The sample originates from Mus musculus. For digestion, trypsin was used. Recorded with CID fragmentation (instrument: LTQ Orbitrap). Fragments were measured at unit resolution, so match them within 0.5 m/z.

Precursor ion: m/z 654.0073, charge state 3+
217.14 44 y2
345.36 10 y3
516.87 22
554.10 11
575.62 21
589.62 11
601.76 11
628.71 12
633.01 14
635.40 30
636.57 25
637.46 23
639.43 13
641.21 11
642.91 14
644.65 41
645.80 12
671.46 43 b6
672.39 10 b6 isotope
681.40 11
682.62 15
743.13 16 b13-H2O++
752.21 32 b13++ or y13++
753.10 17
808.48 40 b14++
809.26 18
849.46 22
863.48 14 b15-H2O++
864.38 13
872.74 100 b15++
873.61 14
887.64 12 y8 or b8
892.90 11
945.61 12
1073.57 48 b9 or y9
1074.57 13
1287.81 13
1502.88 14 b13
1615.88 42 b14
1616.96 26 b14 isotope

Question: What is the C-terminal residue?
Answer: It is threonine (T).

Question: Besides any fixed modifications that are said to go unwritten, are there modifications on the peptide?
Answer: Negative.

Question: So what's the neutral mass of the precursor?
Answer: It comes to 1959.000 Da, via (m/z − 1.00728) × 3.

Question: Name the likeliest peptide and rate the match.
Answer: EEVVTIDTWMQGLLKPT
Chance of being right: 99%
Other candidates: n/a

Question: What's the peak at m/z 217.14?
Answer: mz=217.14; ion=y2; description=the last 2 residues (PT), charge 1+

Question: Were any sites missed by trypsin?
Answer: No missed cleavages.

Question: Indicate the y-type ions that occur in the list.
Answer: y2 and y3.